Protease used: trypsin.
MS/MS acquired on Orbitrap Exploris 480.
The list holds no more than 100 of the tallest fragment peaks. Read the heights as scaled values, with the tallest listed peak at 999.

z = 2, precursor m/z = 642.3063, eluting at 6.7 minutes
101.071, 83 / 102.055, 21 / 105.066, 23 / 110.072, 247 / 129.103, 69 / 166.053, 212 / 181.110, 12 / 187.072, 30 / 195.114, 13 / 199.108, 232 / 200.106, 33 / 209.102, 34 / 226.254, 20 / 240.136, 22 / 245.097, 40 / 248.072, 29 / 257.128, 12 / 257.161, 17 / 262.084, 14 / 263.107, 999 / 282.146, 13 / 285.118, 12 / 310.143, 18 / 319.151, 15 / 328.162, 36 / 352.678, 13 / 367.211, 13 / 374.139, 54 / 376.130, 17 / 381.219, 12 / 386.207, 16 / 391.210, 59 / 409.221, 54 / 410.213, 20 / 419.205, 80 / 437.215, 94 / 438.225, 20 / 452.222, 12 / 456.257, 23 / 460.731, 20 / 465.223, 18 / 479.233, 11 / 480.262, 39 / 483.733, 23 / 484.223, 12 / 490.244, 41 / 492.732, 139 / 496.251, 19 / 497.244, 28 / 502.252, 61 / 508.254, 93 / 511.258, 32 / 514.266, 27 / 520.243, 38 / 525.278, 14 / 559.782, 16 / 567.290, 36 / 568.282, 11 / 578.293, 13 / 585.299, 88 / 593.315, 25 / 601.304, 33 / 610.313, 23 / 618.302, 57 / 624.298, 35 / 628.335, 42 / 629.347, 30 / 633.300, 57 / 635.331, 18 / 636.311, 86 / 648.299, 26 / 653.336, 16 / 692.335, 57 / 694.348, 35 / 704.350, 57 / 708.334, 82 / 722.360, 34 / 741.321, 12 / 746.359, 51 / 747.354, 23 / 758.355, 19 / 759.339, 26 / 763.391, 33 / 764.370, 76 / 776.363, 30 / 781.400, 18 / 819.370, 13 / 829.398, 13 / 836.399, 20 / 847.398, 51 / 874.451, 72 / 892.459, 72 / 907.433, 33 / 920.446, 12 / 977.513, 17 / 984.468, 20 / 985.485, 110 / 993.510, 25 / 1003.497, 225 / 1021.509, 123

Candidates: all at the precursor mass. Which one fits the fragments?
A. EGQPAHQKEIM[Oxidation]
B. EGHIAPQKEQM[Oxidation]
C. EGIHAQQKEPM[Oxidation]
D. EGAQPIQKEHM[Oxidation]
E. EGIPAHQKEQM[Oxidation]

Select C (EGIHAQQKEPM[Oxidation]). The b and y ions that match come to 3 for A, 7 for B, 16 for C, 3 for D and 5 for E.

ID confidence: very high
Interpreted peaks: imm. Q at 101.071; a1 at 102.055; imm. H at 110.072; y1 at 166.053; int(HA-CO) at 181.110; b2 at 187.072; y2-CH4SO at 199.108; int(HA) at 209.102; y2-H2O at 245.097; int(QK) at 257.161; y2 at 263.107; b3-H2O at 282.146; b6-NH3++ at 310.143; int(AQQ) at 328.162; y3-H2O at 374.139; int(QKE) at 386.207; a4 at 409.221; b4-H2O at 419.205; b4 at 437.215; b8-NH3++ at 438.225; int(AQQK) at 456.257; y8-CH4SO++ at 460.731; int(HAQQ) at 465.223; y8-H2O++ at 483.733; y8-NH3++ at 484.223; b5-H2O at 490.244; y8++ at 492.732; b9-H2O++ at 502.252; b5 at 508.254; b9++ at 511.258; int(QQKE) at 514.266; y4 at 520.243; b10++ at 559.782; b6-H2O at 618.302; precursor-H2O++ at 633.300; b6 at 636.311; y5 at 648.299; b7-H2O at 746.359; y6-H2O at 758.355; y6-NH3 at 759.339; b7 at 764.370; y6 at 776.363; y7 at 847.398; b8-H2O at 874.451; b8 at 892.459; a9 at 993.510; b9-H2O at 1003.497; b9 at 1021.509